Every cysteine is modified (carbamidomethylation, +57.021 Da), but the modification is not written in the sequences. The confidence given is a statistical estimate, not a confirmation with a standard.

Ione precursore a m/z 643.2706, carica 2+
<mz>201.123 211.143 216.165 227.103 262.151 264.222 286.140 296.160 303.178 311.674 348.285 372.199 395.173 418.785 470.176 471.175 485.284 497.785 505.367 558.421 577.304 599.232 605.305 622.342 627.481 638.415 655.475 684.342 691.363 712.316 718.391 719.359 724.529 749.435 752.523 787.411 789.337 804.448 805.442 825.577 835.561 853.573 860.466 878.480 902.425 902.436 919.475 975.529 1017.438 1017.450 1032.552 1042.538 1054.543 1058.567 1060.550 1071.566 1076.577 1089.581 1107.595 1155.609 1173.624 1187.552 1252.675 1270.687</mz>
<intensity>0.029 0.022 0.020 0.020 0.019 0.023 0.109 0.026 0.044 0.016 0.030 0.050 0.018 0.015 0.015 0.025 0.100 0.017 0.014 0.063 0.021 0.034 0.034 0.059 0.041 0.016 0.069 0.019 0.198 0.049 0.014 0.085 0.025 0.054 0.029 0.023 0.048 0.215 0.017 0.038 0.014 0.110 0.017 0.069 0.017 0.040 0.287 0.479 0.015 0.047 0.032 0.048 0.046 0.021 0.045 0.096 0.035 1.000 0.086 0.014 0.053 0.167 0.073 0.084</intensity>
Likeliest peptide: GLDIS[Phospho]HIS[Phospho]QR (confidence 0.90)
Formula: C47H82N16O22P2
Calculated mass: 1284.5265 Da
Mass error: +0.1 ppm
Share of listed intensity explained: 12%
From protein: Nuclear pore complex protein Nup93 (NUP93, Q8N1F7)
Residues the ladder does not order: G1-D3, I4-I7, Q9-R10
Assignments:
m/z 286.140: b3+
m/z 303.178: y2+
m/z 311.674: y5-H3PO4++
m/z 372.199: y3-H3PO4+
m/z 395.173: y6-H3PO4++
m/z 470.176: y3+
m/z 485.284: y4-H3PO4+
m/z 605.305: b6-H3PO4+
m/z 622.342: y5-H3PO4+
m/z 718.391: b7-H3PO4+
m/z 789.337: y6-H3PO4+
m/z 902.425: y7-H3PO4+
m/z 1017.450: y8-H3PO4+

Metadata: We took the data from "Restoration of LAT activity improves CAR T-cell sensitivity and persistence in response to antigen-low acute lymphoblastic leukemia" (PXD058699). The sample is from Homo sapiens. Proteins were cut into peptides with trypsin. The mass spectrometer used for acquisition was Q Exactive HF-X. Processing: isotope clusters collapsed and converted to charge 1; other peaks left as measured.